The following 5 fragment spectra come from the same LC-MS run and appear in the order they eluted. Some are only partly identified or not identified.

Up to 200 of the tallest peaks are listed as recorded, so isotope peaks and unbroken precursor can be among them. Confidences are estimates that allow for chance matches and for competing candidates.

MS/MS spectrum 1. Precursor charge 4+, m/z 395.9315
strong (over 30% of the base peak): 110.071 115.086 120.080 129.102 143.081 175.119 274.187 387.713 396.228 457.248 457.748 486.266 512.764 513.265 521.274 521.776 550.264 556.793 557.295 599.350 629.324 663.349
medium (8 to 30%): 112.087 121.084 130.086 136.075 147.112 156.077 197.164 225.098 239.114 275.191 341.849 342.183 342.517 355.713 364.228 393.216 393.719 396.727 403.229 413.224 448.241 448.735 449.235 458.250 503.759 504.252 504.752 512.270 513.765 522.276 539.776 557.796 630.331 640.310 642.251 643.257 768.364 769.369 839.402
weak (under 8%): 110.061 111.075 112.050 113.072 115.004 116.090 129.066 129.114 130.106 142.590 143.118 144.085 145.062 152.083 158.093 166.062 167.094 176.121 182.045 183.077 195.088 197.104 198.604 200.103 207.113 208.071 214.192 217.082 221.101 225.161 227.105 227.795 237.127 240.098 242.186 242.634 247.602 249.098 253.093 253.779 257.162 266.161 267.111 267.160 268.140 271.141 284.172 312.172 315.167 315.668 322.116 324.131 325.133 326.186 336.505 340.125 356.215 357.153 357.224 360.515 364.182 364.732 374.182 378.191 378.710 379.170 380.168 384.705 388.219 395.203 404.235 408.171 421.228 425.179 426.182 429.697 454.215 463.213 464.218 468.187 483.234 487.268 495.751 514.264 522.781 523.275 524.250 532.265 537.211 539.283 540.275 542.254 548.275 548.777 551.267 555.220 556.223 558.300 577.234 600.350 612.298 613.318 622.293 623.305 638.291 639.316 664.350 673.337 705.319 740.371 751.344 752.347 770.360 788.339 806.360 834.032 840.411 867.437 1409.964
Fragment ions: 110.071 immonium H, 111.075 immonium H M+1, 129.102 y1-H2O, 130.086 y1-NH3, 130.106 y1-H2O M+1, 136.075 immonium Y, 142.590 y2++, 147.112 y1, 197.104 a2, 207.113 y3++, 225.098 b2, 266.161 y2-H2O, 284.172 y2, 322.116 b3-H2O, 340.125 b3, 379.170 b7-H2O++, 395.203 y3-H2O, 429.697 b8-H2O++, 463.213 y7-H2O++, 468.187 b4, 524.250 y4-H2O, 542.254 y4, 612.298 y10-H2O++, 638.291 b6, 705.319 y5, 806.360 y6
Candidate: SHDQAVHTYQ(deam)EHK
How sure: moderate, 70%
Other possibilities: none found

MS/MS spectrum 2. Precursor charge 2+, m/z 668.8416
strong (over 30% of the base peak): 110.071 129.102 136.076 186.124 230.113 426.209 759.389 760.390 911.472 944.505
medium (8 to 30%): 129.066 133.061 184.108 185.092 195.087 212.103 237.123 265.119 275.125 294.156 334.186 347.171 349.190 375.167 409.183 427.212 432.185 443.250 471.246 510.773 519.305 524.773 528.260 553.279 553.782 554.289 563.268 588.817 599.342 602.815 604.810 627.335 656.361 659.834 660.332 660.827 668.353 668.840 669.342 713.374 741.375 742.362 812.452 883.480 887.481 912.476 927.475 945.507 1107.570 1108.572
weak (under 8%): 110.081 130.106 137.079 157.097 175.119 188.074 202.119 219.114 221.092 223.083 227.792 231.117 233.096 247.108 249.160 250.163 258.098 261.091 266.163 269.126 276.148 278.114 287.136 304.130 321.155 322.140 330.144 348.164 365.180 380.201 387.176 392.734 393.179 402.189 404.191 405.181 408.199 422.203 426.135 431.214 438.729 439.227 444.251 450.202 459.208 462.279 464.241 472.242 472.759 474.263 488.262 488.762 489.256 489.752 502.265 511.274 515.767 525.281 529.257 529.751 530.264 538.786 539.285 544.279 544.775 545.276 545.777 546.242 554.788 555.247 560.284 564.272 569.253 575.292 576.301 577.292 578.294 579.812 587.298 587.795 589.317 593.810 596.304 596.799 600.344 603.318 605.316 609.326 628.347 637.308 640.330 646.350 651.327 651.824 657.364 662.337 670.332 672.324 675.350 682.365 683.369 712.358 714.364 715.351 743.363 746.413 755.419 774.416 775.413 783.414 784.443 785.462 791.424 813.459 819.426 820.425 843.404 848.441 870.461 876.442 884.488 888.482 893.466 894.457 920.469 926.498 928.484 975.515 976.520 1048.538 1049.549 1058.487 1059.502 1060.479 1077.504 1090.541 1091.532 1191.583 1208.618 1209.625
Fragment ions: 110.071 immonium H, 129.066 b2, 129.102 internal GV-CO, 130.106 internal GV-CO M+1, 133.061 y1, 136.076 immonium Y, 137.079 immonium Y M+1, 157.097 internal GV, 186.124 internal GK, 195.087 internal HG, 202.119 a3, 212.103 b3-H2O, 221.092 internal YG, 230.113 b3, 231.117 b3 M+1, 237.123 internal TY-CO, 247.108 internal TY-H2O, 265.119 internal TY, 275.125 internal HH, 294.156 internal HGV, 304.130 internal TYG-H2O, 322.140 internal TYG, 334.186 internal PVH, 365.180 a4, 375.167 b4-H2O, 380.201 y7++, 393.179 b4, 408.199 y4-H2O, 409.183 y4-NH3, 422.203 a5, 426.209 y4, 427.212 y4 M+1, 431.214 internal VHHG, 432.185 b5-H2O, 450.202 b5, 462.279 internal KPVH, 464.241 y9-NH3++, 471.246 internal PVHH, 472.759 y9++, 515.767 b10-H2O++, 524.773 b10++, 544.279 b11-H2O++, 544.775 b11-H2O++ M+1, 545.777 y10-NH3++, 546.242 y5-NH3, 553.279 b11++, 553.782 b11++ M+1, 554.289 b11++ M+2, 554.788 b11++ M+3, 560.284 b6-H2O, 563.268 y5, 564.272 y5 M+1, 578.294 b6, 593.810 b12-H2O++, 596.304 y11-NH3++, 602.815 b12++, 603.318 b12++ M+1, 604.810 y11++, 605.316 y11++ M+1, 627.335 internal PVHHGV, 640.330 y12++, 659.834 precursor-H2O++, 660.332 precursor-NH3++, 662.337 y6, 668.840 precursor++, 669.342 precursor++ M+1, 675.350 b7, 742.362 y7-NH3, 743.363 y7-NH3 M+1, 759.389 y7, 760.390 y7 M+1, 774.416 b8, 775.413 b8 M+1, 870.461 y8-NH3, 883.480 a9, 884.488 a9 M+1, 887.481 y8, 888.482 y8 M+1, 893.466 b9-H2O, 911.472 b9, 912.476 b9 M+1, 927.475 y9-NH3, 928.484 y9-NH3 M+1, 944.505 y9, 945.507 y9 M+1, 1048.538 b10, 1049.549 b10 M+1, 1090.541 y10-NH3, 1107.570 y10, 1108.572 y10 M+1, 1191.583 y11-NH3, 1208.618 y11, 1209.625 y11 M+1
Candidate: GATYGKPVHHGVN
How sure: very strong, 99%
Other possibilities: none found
PTMs: none

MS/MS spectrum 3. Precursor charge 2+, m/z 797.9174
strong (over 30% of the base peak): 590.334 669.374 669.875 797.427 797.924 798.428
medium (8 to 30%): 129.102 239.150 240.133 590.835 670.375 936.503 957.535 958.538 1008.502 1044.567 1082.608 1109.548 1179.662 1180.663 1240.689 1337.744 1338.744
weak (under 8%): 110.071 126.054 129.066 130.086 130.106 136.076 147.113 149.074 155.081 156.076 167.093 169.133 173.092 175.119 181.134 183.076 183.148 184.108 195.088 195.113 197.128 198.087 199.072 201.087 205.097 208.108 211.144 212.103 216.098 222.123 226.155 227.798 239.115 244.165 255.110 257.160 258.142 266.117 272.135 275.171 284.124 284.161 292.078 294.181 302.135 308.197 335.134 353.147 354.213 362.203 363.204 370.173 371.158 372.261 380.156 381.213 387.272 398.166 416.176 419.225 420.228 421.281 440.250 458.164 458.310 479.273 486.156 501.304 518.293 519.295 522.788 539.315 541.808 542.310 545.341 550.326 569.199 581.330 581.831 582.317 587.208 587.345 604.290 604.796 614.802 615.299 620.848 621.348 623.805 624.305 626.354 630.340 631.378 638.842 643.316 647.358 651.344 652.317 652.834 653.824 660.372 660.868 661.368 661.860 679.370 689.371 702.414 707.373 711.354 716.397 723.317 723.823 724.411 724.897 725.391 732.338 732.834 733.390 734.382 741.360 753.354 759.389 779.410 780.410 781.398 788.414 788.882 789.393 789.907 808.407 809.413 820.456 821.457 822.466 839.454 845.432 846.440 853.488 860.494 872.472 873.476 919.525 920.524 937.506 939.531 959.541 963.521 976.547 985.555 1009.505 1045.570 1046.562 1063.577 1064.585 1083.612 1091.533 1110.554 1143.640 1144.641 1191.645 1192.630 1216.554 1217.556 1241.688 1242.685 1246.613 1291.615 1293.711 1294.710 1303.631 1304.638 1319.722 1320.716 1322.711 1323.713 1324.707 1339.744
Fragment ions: 129.102 y1-H2O, 130.086 y1-NH3, 130.106 y1-H2O M+1, 147.113 y1, 173.092 a2, 183.076 b2-H2O, 201.087 b2, 226.155 y2-H2O, 244.165 y2, 284.124 b3-H2O, 302.135 b3, 308.197 internal PPI, 372.261 y3, 398.166 b4-H2O, 416.176 b4, 421.281 internal PPII, 501.304 y4, 541.808 y9++, 542.310 y9++ M+1, 550.326 internal PPIIQ(deam), 581.330 y10-H2O++, 581.831 y10-H2O++ M+1, 582.317 internal PIIQ(deam)E, 590.334 y10++, 590.835 y10++ M+1, 630.340 y5, 638.842 y11-NH3++, 647.358 y11++, 679.370 internal PPIIQ(deam)E, 689.371 y12-NH3++, 711.354 internal PIIQ(deam)EE, 759.389 y6, 797.924 precursor++, 798.428 precursor++ M+1, 872.472 y7, 873.476 y7 M+1, 985.555 y8, 1082.608 y9, 1083.612 y9 M+1, 1179.662 y10, 1180.663 y10 M+1, 1293.711 y11, 1294.710 y11 M+1
Candidate: EATNPPIIQ(deam)EEKPK
How sure: very strong, 99%
Other possibilities: none found
PTMs: deamidation on Q9

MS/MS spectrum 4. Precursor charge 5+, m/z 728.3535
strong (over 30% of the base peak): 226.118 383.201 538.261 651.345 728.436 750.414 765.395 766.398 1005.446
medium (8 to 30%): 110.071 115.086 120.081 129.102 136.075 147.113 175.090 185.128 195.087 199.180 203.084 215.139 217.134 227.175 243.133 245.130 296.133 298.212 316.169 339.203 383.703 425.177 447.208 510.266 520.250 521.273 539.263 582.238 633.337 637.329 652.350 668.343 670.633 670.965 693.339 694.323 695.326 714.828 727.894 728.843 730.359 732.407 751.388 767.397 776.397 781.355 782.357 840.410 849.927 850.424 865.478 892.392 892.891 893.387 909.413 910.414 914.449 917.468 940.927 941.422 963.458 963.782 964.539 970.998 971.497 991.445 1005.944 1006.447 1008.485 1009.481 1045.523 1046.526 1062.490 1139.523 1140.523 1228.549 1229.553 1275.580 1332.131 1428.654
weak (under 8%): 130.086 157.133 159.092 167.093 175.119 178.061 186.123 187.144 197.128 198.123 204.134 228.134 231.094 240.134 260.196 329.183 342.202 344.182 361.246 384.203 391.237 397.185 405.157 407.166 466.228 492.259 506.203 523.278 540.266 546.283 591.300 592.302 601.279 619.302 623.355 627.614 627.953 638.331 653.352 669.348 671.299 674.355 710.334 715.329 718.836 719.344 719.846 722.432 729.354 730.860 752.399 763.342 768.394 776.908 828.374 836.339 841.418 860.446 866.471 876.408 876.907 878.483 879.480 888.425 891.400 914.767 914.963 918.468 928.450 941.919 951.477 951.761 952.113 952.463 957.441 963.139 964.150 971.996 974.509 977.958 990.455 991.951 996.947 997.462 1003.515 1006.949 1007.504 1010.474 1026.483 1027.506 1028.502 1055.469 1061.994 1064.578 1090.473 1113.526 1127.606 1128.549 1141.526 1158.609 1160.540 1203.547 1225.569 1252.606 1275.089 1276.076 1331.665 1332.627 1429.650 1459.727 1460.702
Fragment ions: 110.071 immonium H, 120.081 immonium F, 129.102 y1-H2O, 130.086 y1-NH3, 136.075 immonium Y, 147.113 y1, 167.093 a2, 187.144 internal LT-CO, 195.087 b2, 197.128 internal VP, 198.123 internal PQ-CO, 199.180 internal II-CO, 215.139 internal LT, 217.134 internal PF-CO, 226.118 internal PQ, 227.175 internal II, 243.133 internal EI, 245.130 internal PF, 260.196 y2, 296.133 b3, 339.203 internal PQL, 344.182 internal TEI, 361.246 y3, 383.201 y6++, 383.703 y6++ M+1, 384.203 y6++ M+2, 397.185 a4, 405.157 internal PFC(cam), 407.166 b4-H2O, 425.177 b4, 506.203 internal PFC(cam)T, 510.266 a5, 520.250 b5-H2O, 521.273 y4, 538.261 b5, 539.263 b5 M+1, 540.266 b5 M+2, 582.238 internal PPEEE, 633.337 b6-H2O, 651.345 b6, 652.350 b6 M+1, 653.352 b6 M+2, 668.343 y5, 669.348 y5 M+1, 695.326 internal PPEEEI, 730.359 y12++, 730.860 y12++ M+1, 732.407 b7-H2O, 750.414 b7, 765.395 y6, 766.398 y6 M+1, 767.397 y6 M+2, 768.394 y6 M+3, 878.483 y7, 879.480 y7 M+1, 963.458 y24+++, 1026.483 y17-H2O++, 1160.540 y19++
Candidate: GHTEIIVPQLTESYN(deam)SHRDPPEEEIPFC(cam)TLK
How sure: weak, 50%
Other possibilities: GHTEIIVPQ(deam)LTESYNSHRDPPEEEIPFC(cam)TLK (very weak, 25%); GHTEIIVPQLTESYNSHRDPPEEEIPFC(cam)TLK at M+1 (very weak, 10%)

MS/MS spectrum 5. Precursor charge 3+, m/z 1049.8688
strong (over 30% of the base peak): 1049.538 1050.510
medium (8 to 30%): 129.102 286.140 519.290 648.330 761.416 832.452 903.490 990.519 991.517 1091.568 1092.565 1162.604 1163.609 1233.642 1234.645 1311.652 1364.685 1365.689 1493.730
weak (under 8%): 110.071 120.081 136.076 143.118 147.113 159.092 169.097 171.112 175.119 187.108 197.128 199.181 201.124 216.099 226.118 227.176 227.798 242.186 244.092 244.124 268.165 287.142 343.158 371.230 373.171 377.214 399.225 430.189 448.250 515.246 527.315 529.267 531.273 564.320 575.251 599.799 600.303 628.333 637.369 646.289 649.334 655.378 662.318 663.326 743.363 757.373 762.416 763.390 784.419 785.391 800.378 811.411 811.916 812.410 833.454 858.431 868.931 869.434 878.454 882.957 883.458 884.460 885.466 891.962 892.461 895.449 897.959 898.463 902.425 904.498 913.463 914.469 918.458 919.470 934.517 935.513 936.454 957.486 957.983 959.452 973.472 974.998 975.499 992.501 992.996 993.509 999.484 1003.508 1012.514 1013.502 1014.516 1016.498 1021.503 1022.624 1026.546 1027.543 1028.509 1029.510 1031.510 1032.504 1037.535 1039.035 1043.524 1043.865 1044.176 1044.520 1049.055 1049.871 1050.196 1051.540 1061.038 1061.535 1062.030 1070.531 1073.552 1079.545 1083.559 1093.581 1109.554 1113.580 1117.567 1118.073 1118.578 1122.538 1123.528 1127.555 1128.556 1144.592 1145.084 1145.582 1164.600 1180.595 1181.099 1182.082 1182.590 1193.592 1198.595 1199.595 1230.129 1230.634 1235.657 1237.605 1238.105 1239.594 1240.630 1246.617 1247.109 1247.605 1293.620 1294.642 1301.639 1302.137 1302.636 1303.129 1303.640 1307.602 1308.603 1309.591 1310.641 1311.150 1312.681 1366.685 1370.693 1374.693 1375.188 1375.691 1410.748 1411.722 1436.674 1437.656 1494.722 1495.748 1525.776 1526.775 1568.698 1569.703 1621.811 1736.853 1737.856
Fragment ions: 143.118 a2, 171.112 b2, 175.119 y1, 242.186 internal IK, 286.140 b3, 287.142 b3 M+1, 371.230 a4, 373.171 internal DKE, 377.214 y3, 399.225 b4, 448.250 y4, 515.246 internal KQEE, 519.290 y5, 527.315 b5, 599.799 b11++, 600.303 b11++ M+1, 637.369 b6-H2O, 648.330 y6, 649.334 y6 M+1, 655.378 b6, 761.416 y7, 762.416 y7 M+1, 763.390 b14++, 784.419 b7, 811.411 y16++, 811.916 y16++ M+1, 812.410 y16++ M+2, 832.452 y8, 833.454 y8 M+1, 868.931 y17++, 869.434 y17++ M+1, 882.957 b16-H2O++, 883.458 b16-NH3++, 885.466 y9-H2O, 891.962 b16++, 892.461 b16++ M+1, 895.449 b8-H2O, 903.490 y9, 904.498 y9 M+1, 913.463 b8, 914.469 b8 M+1, 918.458 y18++, 957.486 b17++, 957.983 b17++ M+1, 974.998 y19++, 975.499 y19++ M+1, 990.519 y10, 991.517 y10 M+1, 1026.546 b9, 1027.543 b9 M+1, 1028.509 b19++, 1032.504 y20++, 1043.524 precursor-H2O+++, 1043.865 precursor-H2O+++ M+1, 1049.538 precursor+++, 1049.871 precursor+++ M+1, 1061.038 y21++, 1061.535 y21++ M+1, 1062.030 y21++ M+2, 1070.531 b20-NH3++, 1073.552 y11-H2O, 1083.559 b10, 1091.568 y11, 1092.565 y11 M+1, 1117.567 y22++, 1118.073 y22++ M+1, 1118.578 y22++ M+2, 1122.538 b21++, 1144.592 y12-H2O, 1162.604 y12, 1163.609 y12 M+1, 1180.595 b11-H2O, 1182.082 y23++, 1182.590 y23++ M+1, 1193.592 b23++, 1198.595 b11, 1199.595 b11 M+1, 1233.642 y13, 1234.645 y13 M+1, 1235.657 y13 M+2, 1237.605 y24-H2O++, 1238.105 y24-H2O++ M+1, 1246.617 y24++, 1247.109 y24++ M+1, 1247.605 y24++ M+2, 1294.642 b12-NH3, 1301.639 y25-H2O++, 1302.137 y25-NH3++, 1302.636 y25-NH3++ M+1, 1303.129 y25-NH3++ M+2, 1303.640 y25-NH3++ M+3, 1310.641 y25++, 1311.150 y25++ M+1, 1311.652 y25++ M+2, 1364.685 y14, 1365.689 y14 M+1, 1366.685 y14 M+2, 1374.693 y26++, 1375.188 y26++ M+1, 1375.691 y26++ M+2, 1410.748 b13, 1493.730 y15, 1494.722 y15 M+1, 1525.776 b14, 1526.775 b14 M+1, 1621.811 y16, 1736.853 y17, 1737.856 y17 M+1
Candidate: GLDIKQEELGDLVDKEMAATSAAIEAATTR at M+1
How sure: very strong, 99%
Other possibilities: none found
PTMs: none

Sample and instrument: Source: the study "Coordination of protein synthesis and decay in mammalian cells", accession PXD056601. In terms of species, the sample is from Mus musculus. FASP digestion (TCEP reduction, iodoacetamide alkylation, trypsin/LysC), C18 StageTip desalting; nanoLC on 50 cm C18 column, 150 min gradient, Orbitrap Exploris 480, data-dependent HCD acquisition, label-free quantification. The enzyme used for digestion was trypsin. Fragmentation: HCD; instrument: Orbitrap Exploris 480.